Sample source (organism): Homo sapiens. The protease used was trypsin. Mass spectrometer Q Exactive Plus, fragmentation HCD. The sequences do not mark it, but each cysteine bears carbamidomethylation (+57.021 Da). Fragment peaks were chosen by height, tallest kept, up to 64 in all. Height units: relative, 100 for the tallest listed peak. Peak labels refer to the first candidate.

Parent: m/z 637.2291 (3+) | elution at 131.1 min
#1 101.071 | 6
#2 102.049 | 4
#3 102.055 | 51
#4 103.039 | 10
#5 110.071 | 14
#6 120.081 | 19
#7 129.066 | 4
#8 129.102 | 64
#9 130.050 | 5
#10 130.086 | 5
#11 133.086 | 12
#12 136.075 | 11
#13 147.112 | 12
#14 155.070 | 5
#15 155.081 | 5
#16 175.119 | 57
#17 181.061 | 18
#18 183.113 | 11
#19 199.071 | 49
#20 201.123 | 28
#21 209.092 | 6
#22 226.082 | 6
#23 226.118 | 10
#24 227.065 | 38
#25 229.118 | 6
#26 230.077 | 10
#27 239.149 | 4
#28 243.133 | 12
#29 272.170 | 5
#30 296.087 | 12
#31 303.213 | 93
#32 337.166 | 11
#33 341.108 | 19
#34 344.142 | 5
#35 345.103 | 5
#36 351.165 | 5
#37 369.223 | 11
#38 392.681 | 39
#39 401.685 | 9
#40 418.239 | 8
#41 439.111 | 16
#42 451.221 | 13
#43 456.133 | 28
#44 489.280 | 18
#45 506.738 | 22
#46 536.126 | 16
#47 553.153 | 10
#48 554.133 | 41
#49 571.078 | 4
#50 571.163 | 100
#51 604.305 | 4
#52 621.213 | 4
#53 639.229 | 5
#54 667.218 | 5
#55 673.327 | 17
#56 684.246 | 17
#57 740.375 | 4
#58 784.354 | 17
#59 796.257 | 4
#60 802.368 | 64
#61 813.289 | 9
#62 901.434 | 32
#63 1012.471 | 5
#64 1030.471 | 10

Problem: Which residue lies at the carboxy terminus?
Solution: R, that is, arginine.

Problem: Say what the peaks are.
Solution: E immonium (102.055) | y1 (175.119) | DI-CO internal (201.123) | b2-H3PO4 (227.065) | DI internal (229.118) | DN internal (230.077) | IE internal (243.133) | y2 (303.213) | y6-H3PO4²⁺ (337.166) | b3-H3PO4 (341.108) | DDI internal (344.142) | DND internal (345.103) | y7-H3PO4²⁺ (401.685) | y3 (418.239) | y8-H3PO4²⁺ (451.221) | b4-H3PO4 (456.133) | y4 (489.280) | b5-H3PO4 (571.163) | y5 (604.305) | y6-H3PO4 (673.327) | b6-H3PO4 (684.246) | y7-H3PO4 (802.368) | b7-H3PO4 (813.289) | y8-H3PO4 (901.434) | y9-H3PO4 (1030.471)

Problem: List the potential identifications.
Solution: (+42.01)-S(+79.97)DNDDIEVES(+79.97)DADKR
ID confidence: 99%
Lower-ranked matches: none